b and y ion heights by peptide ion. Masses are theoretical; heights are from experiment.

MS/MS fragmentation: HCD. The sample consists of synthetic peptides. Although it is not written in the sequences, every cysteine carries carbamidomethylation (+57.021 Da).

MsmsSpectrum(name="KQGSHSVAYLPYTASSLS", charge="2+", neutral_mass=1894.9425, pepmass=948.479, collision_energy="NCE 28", peaks=[(110.071, 20, "imm(H)"), (219.134, 50, "y2"), (306.166, 20, "y3"), (393.198, 20, "y4"), (401.214, 20, "b4"), (464.235, 30, "y5"), (479.741, 40, "b9^2+"), (536.283, 130, "b10^2+"), (538.273, 40, "b5"), (565.283, 50, "y6"), (584.809, 130, "b11^2+"), (625.305, 30, "b6"), (666.341, 150, "b12^2+"), (716.865, 230, "b13^2+"), (724.374, 140, "b7"), (728.346, 30, "y7"), (752.383, 260, "b14^2+"), (795.411, 130, "b8"), (795.899, 170, "b15^2+"), (825.399, 430, "y8"), (839.415, 180, "b16^2+"), (895.957, 120, "b17^2+"), (938.483, 80, "y9"), (958.474, 270, "b9"), (1071.558, 1000, "b10"), (1172.583, 10, "y11"), (1331.674, 80, "b12"), (1432.722, 30, "b13")])

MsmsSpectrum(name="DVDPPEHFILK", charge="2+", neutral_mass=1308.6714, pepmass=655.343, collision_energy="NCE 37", peaks=[(147.113, 472, "y1"), (215.103, 750, "b2"), (260.197, 389, "y2"), (330.130, 194, "b3"), (373.281, 111, "y3"), (442.255, 528, "y7^2+"), (490.782, 1000, "y8^2+"), (520.349, 194, "y4"), (657.408, 306, "y5"), (786.451, 139, "y6"), (790.337, 28, "b7"), (883.504, 806, "y7"), (937.405, 56, "b8"), (980.556, 806, "y8"), (1095.583, 28, "y9")])

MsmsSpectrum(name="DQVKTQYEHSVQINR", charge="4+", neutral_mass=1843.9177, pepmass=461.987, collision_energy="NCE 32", peaks=[(175.119, 250, "y1"), (201.627, 30, "y3^2+"), (244.093, 530, "b2"), (265.656, 10, "y4^2+"), (289.162, 630, "y2"), (343.161, 40, "b3"), (377.181, 130, "b9^3+"), (402.246, 840, "y3"), (406.191, 10, "b10^3+"), (425.214, 20, "y10^3+"), (427.236, 310, "y7^2+"), (491.757, 90, "y8^2+"), (501.595, 310, "y12^3+"), (530.305, 1000, "y4"), (534.618, 130, "y13^3+"), (565.267, 130, "b9^2+"), (572.304, 130, "b5"), (573.289, 390, "y9^2+"), (608.783, 50, "b10^2+"), (637.318, 90, "y10^2+"), (658.318, 20, "b11^2+"), (687.842, 860, "y11^2+"), (716.405, 740, "y6"), (751.889, 140, "y12^2+"), (853.464, 290, "y7"), (982.506, 110, "y8"), (992.468, 20, "b8"), (1129.527, 20, "b9"), (1145.570, 100, "y9")])

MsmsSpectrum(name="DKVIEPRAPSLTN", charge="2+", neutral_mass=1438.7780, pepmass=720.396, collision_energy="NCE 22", peaks=[(133.061, 110, "y1"), (234.108, 240, "y2"), (244.129, 660, "b2"), (343.198, 790, "b3"), (347.193, 30, "y3"), (456.282, 460, "b4"), (531.277, 120, "y5"), (547.304, 30, "b10^2+"), (549.301, 10, "y10^2+"), (585.324, 680, "b5"), (598.835, 40, "y11^2+"), (602.314, 30, "y6"), (603.846, 240, "b11^2+"), (654.370, 940, "b12^2+"), (662.883, 350, "y12^2+"), (758.416, 20, "y7"), (838.478, 70, "b7"), (855.468, 1000, "y8"), (909.515, 70, "b8"), (984.511, 450, "y9"), (1093.600, 10, "b10"), (1097.595, 610, "y10"), (1196.663, 230, "y11"), (1206.684, 80, "b11")])

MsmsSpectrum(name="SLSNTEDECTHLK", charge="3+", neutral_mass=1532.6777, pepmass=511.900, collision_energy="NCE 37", peaks=[(147.113, 360, "y1"), (201.123, 680, "b2"), (260.197, 380, "y2"), (288.155, 50, "b3"), (329.671, 30, "y5^2+"), (394.192, 20, "y6^2+"), (397.256, 480, "y3"), (451.705, 80, "y7^2+"), (498.303, 390, "y4"), (503.246, 30, "b5"), (516.227, 40, "y8^2+"), (566.751, 140, "y9^2+"), (623.772, 30, "y10^2+"), (658.334, 560, "y5"), (667.288, 50, "y11^2+"), (787.377, 400, "y6"), (902.404, 1000, "y7"), (1031.446, 470, "y8"), (1132.494, 330, "y9")])

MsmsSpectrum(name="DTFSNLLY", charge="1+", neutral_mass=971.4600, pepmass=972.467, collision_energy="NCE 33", peaks=[(182.081, 90, "y1"), (217.082, 410, "b2"), (295.165, 90, "y2"), (364.150, 540, "b3"), (451.182, 200, "b4"), (565.225, 220, "b5"), (678.309, 1000, "b6"), (791.393, 150, "b7")])

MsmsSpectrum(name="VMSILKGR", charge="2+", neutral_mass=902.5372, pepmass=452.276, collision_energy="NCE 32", peaks=[(175.119, 120, "y1"), (231.116, 150, "b2"), (232.140, 70, "y2"), (237.163, 30, "y4^2+"), (293.705, 50, "y5^2+"), (318.148, 90, "b3"), (337.221, 190, "y6^2+"), (360.235, 160, "y3"), (402.742, 240, "y7^2+"), (473.319, 370, "y4"), (586.404, 160, "y5"), (673.436, 1000, "y6"), (804.476, 220, "y7")])